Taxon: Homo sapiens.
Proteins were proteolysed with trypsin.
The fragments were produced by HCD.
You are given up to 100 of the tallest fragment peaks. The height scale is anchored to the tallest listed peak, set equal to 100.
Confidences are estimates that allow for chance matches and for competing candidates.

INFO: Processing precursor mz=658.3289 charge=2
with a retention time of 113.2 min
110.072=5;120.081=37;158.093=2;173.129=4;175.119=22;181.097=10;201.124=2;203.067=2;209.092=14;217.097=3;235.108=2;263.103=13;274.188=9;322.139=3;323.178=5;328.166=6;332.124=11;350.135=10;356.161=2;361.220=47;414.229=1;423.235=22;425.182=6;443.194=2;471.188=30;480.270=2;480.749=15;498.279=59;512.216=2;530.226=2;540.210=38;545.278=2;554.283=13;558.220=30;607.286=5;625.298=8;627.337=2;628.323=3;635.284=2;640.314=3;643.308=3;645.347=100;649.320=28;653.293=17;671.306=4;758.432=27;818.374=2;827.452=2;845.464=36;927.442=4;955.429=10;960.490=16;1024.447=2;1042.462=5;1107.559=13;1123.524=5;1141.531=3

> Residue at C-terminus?
Arginine, symbol R.

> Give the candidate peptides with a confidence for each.
[Gln->pyro-Glu]-QPFDSIFHSVR
Probability: 0.99
Other contenders: none in contention

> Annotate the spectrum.
Imm-H	110.072
Imm-F	120.081
y1-NH3	158.093
internal SI-CO	173.129
y1	175.119
a2	181.097
internal SI	201.124
internal DS	203.067
b2	209.092
internal FD-CO	235.108
internal FD	263.103
y2	274.188
y5++	323.178
a3	328.166
internal FDS-H2O	332.124
internal FDS	350.135
b3	356.161
y3	361.220
y7-H2O++	414.229
y7++	423.235
a4	443.194
b4	471.188
y4-H2O	480.270
y8++	480.749
y4	498.279
a5	530.226
b5-H2O	540.210
y9-H2O++	545.278
y9++	554.283
b5	558.220
y5-H2O	627.337
y5-NH3	628.323
a6	643.308
y5	645.347
precursor-H2O++	649.320
b6-H2O	653.293
b6	671.306
y6	758.432
b7	818.374
y7-H2O	827.452
y7	845.464
a8	927.442
b8	955.429
y8	960.490
b9-H2O	1024.447
b9	1042.462
y9	1107.559
b10-H2O	1123.524
b10	1141.531

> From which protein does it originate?
E3 ubiquitin-protein ligase Topors (TOPORS, Q9NS56), residues 143 to 153.

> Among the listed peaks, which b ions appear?
b2, b3, b4, b5, b6, b7, b8, b9 and b10.